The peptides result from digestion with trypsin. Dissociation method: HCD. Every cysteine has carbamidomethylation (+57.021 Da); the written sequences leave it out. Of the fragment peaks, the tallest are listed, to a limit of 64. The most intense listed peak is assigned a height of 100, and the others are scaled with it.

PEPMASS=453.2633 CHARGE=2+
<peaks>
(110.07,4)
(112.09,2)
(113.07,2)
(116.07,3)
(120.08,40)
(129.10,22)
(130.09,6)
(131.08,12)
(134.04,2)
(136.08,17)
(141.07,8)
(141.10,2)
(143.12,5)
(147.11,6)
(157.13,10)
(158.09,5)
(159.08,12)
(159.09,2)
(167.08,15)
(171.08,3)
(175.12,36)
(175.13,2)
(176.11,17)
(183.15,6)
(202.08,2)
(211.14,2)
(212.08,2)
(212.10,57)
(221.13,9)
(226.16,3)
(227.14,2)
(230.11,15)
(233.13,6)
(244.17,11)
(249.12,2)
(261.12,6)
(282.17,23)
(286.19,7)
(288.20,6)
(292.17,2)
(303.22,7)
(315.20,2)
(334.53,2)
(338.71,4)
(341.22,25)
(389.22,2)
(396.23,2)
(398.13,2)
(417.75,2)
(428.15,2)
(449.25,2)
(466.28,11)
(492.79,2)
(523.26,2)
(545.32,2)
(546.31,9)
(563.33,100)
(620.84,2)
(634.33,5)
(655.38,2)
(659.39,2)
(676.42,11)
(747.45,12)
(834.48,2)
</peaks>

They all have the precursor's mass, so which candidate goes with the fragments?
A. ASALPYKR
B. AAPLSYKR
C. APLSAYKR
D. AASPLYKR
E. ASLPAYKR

A.

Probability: 99%
Fragment assignments: immonium R-NH3 at 112.09, a2 at 131.08, immonium Y at 136.08, b2-H2O at 141.07, y1-NH3 at 158.09, b2 at 159.08, y1 at 175.12, int(LP-CO) at 183.15, int(LP) at 211.14, b3-H2O at 212.10, b3 at 230.11, int(PY-CO) at 233.13, int(PY) at 261.12, y4^2 at 282.17, y2-NH3 at 286.19, int(YK) at 292.17, y2 at 303.22, y5^2 at 338.71, int(PYK) at 389.22, y7^2 at 417.75, y3-NH3 at 449.25, y3 at 466.28, y4-H2O at 545.32, y4-NH3 at 546.31, y4 at 563.33, y5-NH3 at 659.39, y5 at 676.42, y6 at 747.45, y7 at 834.48